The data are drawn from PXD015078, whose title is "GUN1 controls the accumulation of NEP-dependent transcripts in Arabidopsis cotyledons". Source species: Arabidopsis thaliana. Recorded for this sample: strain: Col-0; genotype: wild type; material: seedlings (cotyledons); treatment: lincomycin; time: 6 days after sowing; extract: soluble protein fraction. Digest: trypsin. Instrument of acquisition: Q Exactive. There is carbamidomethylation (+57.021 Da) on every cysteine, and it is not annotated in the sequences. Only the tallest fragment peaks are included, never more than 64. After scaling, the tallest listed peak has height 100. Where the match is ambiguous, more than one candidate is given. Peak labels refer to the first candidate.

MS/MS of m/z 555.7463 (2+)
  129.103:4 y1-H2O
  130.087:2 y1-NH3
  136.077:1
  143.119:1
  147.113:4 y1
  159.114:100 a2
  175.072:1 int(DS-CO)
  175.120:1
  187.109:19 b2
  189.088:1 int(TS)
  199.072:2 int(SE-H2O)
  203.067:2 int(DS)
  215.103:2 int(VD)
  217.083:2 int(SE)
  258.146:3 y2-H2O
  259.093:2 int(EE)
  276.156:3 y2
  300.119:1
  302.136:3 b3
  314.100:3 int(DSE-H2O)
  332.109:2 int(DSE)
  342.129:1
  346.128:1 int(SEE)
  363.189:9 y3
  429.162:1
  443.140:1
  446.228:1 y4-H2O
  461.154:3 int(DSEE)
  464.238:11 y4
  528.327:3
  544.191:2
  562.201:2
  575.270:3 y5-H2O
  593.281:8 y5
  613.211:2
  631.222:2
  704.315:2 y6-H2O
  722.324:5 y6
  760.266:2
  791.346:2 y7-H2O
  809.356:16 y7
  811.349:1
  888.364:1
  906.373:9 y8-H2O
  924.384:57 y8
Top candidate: SVDSEETSEK
Assignment confidence: 0.99
Modified residues: none
Error: +5.1 ppm
Source protein: Calreticulin-2 (CRT2, Q38858)
Observed mass: 1109.478 Da